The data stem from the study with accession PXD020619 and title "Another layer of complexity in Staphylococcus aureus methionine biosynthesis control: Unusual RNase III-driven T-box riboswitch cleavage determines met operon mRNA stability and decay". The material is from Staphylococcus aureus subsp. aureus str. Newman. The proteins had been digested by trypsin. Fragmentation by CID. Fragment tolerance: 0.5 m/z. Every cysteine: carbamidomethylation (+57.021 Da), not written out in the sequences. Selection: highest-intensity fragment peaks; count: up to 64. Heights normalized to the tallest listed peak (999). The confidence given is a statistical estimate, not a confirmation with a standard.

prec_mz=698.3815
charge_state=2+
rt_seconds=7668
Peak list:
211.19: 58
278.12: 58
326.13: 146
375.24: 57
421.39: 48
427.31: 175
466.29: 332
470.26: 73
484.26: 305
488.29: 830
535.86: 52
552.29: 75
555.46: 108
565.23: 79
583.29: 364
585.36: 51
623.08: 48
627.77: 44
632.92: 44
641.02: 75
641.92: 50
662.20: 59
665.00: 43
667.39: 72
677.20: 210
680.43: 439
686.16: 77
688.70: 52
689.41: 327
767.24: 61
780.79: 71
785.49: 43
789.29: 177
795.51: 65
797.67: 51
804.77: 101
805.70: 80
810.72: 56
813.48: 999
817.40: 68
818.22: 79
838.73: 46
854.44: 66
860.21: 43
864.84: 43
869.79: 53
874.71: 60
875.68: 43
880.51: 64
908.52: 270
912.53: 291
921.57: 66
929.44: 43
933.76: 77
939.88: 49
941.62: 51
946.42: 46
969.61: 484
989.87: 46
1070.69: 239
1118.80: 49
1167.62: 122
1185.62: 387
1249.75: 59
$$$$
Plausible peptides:
* [Delta:H(2)C(2)]-IADTGVDPLPLMK (0.85)
* other (0.15)
Calculated mass: 1394.7479 Da
Intensity explained: 69%
Bond coverage: 8 of 12
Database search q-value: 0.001
Protein's organism: Staphylococcus aureus
Observed mass: 1394.748 Da
Order taken from the database: I1-A2, D7-L9, P10-L11
Fragment annotation:
211.19: b2
278.12: y2
326.13: b3
427.31: b4
466.29: b5-H2O
470.26: y4-H2O
484.26: b5
488.29: y4
535.86: y10^2
565.23: b6-H2O
583.29: b6
680.43: b7-H2O or y6-H2O
689.41: prec-H2O^2
813.48: y7
880.51: a9
908.52: b9
912.53: y8
969.61: y9
1070.69: y10
1167.62: y11-H2O
1185.62: y11
1249.75: b12